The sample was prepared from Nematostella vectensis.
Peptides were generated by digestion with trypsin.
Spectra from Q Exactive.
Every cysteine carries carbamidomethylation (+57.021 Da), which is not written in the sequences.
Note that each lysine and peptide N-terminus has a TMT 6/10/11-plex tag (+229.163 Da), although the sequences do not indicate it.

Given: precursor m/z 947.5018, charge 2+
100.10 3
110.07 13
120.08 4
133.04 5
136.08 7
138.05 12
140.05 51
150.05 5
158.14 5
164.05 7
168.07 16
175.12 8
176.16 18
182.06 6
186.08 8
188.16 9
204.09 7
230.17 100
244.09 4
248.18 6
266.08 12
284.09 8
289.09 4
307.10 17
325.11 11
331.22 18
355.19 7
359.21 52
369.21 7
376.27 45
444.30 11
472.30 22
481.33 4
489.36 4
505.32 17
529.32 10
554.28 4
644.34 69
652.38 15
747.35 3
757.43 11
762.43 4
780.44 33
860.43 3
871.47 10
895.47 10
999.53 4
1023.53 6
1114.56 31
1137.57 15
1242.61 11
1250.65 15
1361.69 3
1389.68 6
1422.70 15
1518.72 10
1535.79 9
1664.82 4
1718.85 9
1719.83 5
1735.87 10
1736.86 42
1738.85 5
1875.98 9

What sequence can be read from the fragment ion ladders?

The 2+ precursor ion, m/z 947.5018, has neutral mass 1892.989 Da.

y fragments, read from the C-terminus, starting with one water and one proton (19.018):
y1 376.27: +357.25 = K(+229.16)
y2 505.32: +129.05 = E
y3 652.38: +147.06 = F
y4 780.44: +128.06 = Q
y5 895.47: +115.03 = D
y6 1023.53: +128.06 = Q
y7 1137.57: +114.04 = N
y8 1250.65: +113.08 = L/I
y10 1422.70: +172.05 = a gap that may be D + G (this step gives no order)
y11 1535.79: +113.09 = L/I
MH+ - last y ion: 358.21 = E with the terminal +229.16

b ions in order from the N-terminus, measured from a proton (1.007):
b1 359.21: +358.20 = E with the terminal +229.16
b2 472.30: +113.09 = L/I
b3 529.32: +57.02 = G
b4 644.34: +115.02 = D
b5 757.43: +113.09 = L/I
b6 871.47: +114.04 = N
b7 999.53: +128.06 = Q
b8 1114.56: +115.03 = D
b9 1242.61: +128.05 = Q
b10 1389.68: +147.07 = F
b11 1518.72: +129.04 = E
The gap from the last b ion to the whole peptide (MH+, less water) is 357.27, which corresponds to K(+229.16)

The peptide matched here is EIGDINQDQFEK; its mass is calculated as 1892.989 Da. The masses do not tell L from I, so that choice is not read from the ladders.

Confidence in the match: 99%
Fragment annotation: {"120.08": "imm(F)", "230.17": "whole tag", "244.09": "internal QD", "331.22": "a1", "359.21": "b1", "376.27": "y1", "444.30": "a2", "472.30": "b2", "505.32": "y2", "529.32": "b3", "644.34": "b4", "652.38": "y3", "757.43": "b5", "762.43": "y4-18", "780.44": "y4", "871.47": "b6", "895.47": "y5", "999.53": "b7", "1023.53": "y6", "1114.56": "b8", "1137.57": "y7", "1242.61": "b9", "1250.65": "y8", "1361.69": "a10", "1389.68": "b10", "1422.70": "y10", "1518.72": "b11", "1535.79": "y11"}